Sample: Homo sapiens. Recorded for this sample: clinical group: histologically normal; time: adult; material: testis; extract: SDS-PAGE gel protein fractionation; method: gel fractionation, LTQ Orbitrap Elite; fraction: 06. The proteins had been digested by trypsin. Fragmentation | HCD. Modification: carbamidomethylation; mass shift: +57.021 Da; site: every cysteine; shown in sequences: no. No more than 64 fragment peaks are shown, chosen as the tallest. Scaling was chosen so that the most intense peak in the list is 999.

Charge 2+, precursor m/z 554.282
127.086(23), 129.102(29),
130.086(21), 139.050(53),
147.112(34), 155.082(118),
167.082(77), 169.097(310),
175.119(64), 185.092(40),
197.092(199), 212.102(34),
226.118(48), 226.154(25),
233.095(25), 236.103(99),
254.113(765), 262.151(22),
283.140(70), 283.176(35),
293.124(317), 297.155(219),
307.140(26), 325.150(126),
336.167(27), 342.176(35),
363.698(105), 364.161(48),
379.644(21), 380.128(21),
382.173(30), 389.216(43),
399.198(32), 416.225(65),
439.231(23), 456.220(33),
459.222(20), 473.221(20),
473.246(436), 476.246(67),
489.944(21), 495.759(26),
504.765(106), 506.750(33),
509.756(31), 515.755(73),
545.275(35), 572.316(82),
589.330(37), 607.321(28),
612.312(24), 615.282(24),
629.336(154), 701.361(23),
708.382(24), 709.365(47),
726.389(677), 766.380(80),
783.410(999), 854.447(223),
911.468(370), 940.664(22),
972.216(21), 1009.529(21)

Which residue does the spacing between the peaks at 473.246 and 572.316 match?
The gap is 99.070, which matches valine (V), residue mass 99.068.

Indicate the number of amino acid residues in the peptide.
Residues: 13.

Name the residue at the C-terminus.
Arginine, symbol R.

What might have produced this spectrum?
[+42.0106]-GPGAGPGVGGPSR, 99%

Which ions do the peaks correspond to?
175.119 (y(1) +R), 262.151 (y(2) +S), 416.225 (y(4) +GP), 473.246 (y(5) +G), 572.316 (y(6) +V), 629.336 (y(7) +G), 726.389 (y(8) +P), 363.698 (y(8)++), 783.410 (y(9) +G), 854.447 (y(10) +A), 911.468 (y(11) +G), 504.765 (y(12)++ +P), 197.092 (b(2) +[+42.0106]-GP), 254.113 (b(3) +G), 325.150 (b(4) +A), 382.173 (b(5) +G), 342.176 (y(3)-NH3), 399.198 (y(4)-NH3), 456.220 (y(5)-NH3), 612.312 (y(7)-NH3), 708.382 (y(8)-H2O), 709.365 (y(8)-NH3), 766.380 (y(9)-NH3), 495.759 (y(12)-H2O++), 236.103 (b(3)-H2O), 307.140 (b(4)-H2O), 364.161 (b(5)-H2O), 169.097 (a(2)), 226.118 (a(3)), 297.155 (a(4)), 545.275 (precursor-H2O++), 127.086 (PG-CO internal), 155.082 (PG internal), 167.082 (PS-H2O internal), 185.092 (PS internal), 212.102 (GPG internal), 283.140 (PGAG internal)

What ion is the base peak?
Assignment for m/z 783.410: y(9), i.e. the last 9 residues (GPGVGGPSR), charge 1+.

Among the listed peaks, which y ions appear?
y1, y2, y4, y5, y6, y7, y8, y9, y10, y11 and y12.